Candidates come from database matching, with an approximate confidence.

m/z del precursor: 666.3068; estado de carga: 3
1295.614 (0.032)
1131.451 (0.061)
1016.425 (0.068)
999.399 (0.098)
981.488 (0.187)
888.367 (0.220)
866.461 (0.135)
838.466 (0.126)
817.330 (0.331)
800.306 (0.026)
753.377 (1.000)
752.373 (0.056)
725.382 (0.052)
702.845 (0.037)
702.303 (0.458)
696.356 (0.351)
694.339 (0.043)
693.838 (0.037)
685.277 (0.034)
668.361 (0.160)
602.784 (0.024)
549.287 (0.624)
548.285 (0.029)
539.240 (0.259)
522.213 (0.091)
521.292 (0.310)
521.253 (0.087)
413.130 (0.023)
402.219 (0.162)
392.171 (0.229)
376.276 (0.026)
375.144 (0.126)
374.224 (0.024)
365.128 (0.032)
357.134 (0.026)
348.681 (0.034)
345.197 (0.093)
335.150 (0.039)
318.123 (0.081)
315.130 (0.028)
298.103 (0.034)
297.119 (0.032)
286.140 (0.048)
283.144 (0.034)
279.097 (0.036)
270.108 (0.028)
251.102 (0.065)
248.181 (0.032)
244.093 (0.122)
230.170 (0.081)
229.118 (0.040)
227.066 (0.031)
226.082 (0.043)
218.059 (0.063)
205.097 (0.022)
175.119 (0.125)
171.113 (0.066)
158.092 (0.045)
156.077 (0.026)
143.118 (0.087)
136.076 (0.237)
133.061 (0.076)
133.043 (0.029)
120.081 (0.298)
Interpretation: [TMT6plex]-DGFFGLDQADYFGC[Carbamidomethyl]R
ID confidence: almost certain, 99%
Could also be: none
Monoisotopic mass: 1995.8988 Da
Error: -0.1 ppm
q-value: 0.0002
Species: Homo sapiens
Neutral mass: 1995.899 Da
Stretches of unproven order: none
Fragment ions: {"y1 +R": 175.119, "y2 +C[Carbamidomethyl]": 335.150, "y3 +G": 392.171, "y4 +F": 539.240, "y5 +Y": 702.303, "y6 +D": 817.330, "y7 +A": 888.367, "y8 +Q": 1016.425, "y9 +D": 1131.451, "b1 +[TMT6plex]-D": 345.197, "b2 +G": 402.219, "b3 +F": 549.287, "b4 +F": 696.356, "b5 +G": 753.377, "b6 +L": 866.461, "b7 +D": 981.488, "b10 +QAD": 1295.614, "y1-NH3": 158.092, "y2-NH3": 318.123, "y3-NH3": 375.144, "y4-NH3": 522.213, "y5-NH3": 685.277, "y6-NH3": 800.306, "y8-NH3": 999.399, "a2": 374.224, "a3": 521.292, "a4": 668.361, "a5": 725.382, "a6": 838.466, "int(GL-CO)": 143.118, "int(GL)": 171.113, "int(GF)": 205.097, "int(GC[Carbamidomethyl])": 218.059, "int(LD)": 229.118, "int(DQ)": 244.093, "int(DY-CO)": 251.102, "int(DY)": 279.097, "int(GLD)": 286.140, "int(DQA)": 315.130, "int(FGC[Carbamidomethyl])": 365.128, "immonium F": 120.081, "immonium C(cam)": 133.043, "immonium Y": 136.076, "cleaved tag": 230.170}

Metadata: The sample material stems from Homo sapiens. Sample details: material: lung tissue; clinical group: never-smoker lung adenocarcinoma without EGFR or ALK alteration; extract: tryptic peptides, high-pH reversed-phase fraction, global proteome; fraction: 16. Protease used: trypsin. Instrument: Q Exactive; fragmentation: HCD.